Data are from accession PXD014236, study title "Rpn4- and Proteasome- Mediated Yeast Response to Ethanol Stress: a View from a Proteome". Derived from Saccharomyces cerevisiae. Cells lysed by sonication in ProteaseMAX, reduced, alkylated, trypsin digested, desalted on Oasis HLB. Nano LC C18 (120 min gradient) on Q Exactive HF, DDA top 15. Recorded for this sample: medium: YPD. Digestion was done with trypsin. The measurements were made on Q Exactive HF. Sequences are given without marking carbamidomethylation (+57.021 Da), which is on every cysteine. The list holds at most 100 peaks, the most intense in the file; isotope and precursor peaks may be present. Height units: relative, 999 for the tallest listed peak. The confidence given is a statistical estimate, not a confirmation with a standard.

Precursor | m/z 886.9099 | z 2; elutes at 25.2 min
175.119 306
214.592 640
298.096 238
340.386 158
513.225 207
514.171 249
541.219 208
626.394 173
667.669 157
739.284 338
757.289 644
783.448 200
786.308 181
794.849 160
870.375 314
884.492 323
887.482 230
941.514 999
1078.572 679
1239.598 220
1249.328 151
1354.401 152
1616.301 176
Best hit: VSCSTCHGTGTTVHIR
P(correct): 90%
Other candidates: none in contention
Precursor error: -2.3 ppm
Bonds covered: 5 of 15
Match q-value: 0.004
From protein: DnaJ homolog 1, mitochondrial (MDJ1, P35191)
Species: Saccharomyces cerevisiae
Fragment matches: y9 at 941.514, y10 at 1078.572, y8 at 884.492, y1 at 175.119, y7 at 783.448